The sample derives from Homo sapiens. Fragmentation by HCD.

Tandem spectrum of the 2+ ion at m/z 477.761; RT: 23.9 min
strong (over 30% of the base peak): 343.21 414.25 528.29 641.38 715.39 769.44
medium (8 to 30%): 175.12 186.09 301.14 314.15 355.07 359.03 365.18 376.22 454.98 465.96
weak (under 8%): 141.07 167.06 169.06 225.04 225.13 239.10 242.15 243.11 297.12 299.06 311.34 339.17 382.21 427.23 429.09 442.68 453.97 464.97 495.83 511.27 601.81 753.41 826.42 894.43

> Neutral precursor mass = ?
A neutral mass of 953.507 Da follows from (m/z − 1.00728) × 2.

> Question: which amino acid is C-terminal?
Arginine, R.

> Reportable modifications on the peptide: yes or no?
None to report.

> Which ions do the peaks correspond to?
169.06 is b2-NH3, 175.12 is y1, 186.09 is b2, 242.15 is internal QL, 243.11 is internal NQ, 297.12 is b3-NH3, 314.15 is b3, 343.21 is y3, 414.25 is y4, 427.23 is b4, 511.27 is y5-NH3, 528.29 is y5, 641.38 is y6, 769.44 is y7

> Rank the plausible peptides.
1. ANQLNAPAR [high]

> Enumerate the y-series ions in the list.
y1, y3, y4, y5, y6 and y7.

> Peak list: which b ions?
b2, b3 and b4.

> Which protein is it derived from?
Ameloblastin (AMBN, Q9NP70), residues 248 to 256.